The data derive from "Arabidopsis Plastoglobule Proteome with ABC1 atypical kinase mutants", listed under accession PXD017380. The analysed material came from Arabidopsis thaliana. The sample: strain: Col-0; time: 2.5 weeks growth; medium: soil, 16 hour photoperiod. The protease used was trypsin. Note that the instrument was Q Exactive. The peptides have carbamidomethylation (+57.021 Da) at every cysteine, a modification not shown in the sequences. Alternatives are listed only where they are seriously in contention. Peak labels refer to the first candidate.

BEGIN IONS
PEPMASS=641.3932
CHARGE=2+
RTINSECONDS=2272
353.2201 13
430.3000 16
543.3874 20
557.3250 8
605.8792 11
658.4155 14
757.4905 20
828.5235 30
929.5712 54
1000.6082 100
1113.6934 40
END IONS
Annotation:
353.2201  b(4)
430.3000  y(4)
543.3874  y(5)
605.8792  y(12)++
658.4155  y(6)
757.4905  y(7)
828.5235  y(8)
929.5712  y(9)
1000.6082  y(10)
1113.6934  y(11)
Putative peptide: APIATAVDIGILK (firm)
Mods: none
Explained intensity: 97%
Cleavages seen: 9 of 12
Organism: Arabidopsis thaliana
Termini: one end was not made by the enzyme
Order not shown by the fragments: G10-K13